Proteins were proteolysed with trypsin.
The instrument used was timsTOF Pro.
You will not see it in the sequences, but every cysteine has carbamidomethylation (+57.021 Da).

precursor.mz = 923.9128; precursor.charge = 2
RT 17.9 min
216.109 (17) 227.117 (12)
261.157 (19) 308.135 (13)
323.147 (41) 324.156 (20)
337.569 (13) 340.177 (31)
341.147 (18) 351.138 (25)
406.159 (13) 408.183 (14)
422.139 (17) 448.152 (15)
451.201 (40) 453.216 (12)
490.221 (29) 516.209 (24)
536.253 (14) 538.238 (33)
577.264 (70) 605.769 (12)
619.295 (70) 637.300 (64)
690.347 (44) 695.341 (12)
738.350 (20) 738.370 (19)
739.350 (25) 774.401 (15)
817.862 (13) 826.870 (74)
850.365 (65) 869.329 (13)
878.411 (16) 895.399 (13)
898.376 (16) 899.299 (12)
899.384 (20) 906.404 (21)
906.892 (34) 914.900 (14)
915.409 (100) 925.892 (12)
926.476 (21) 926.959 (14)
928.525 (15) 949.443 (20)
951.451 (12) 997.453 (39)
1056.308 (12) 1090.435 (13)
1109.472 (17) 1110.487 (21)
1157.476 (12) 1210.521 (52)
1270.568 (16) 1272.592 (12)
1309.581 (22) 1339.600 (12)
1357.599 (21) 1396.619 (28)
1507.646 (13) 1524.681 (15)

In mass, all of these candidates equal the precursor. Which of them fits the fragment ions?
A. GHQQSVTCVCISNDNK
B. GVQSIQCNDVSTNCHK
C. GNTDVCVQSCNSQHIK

A, namely GHQQSVTCVCISNDNK.

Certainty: high
Annotation:
261.16	y2
323.15	b3
451.20	b4
490.22	y4
538.24	b5
577.26	y5
605.77	y10^2+
619.30	b6-18
637.30	b6
690.35	y6
738.35	b7
817.86	y14-18^2+
826.87	y14^2+
850.37	y7
895.40	y15^2+
898.38	b8
914.90	precursor-18^2+
915.41	precursor-17^2+
949.44	y8
997.45	b9
1109.47	y9
1157.48	b10
1210.52	y10
1270.57	b11
1309.58	y11
1339.60	b12-18
1357.60	b12
1396.62	y12
1507.65	y13-17
1524.68	y13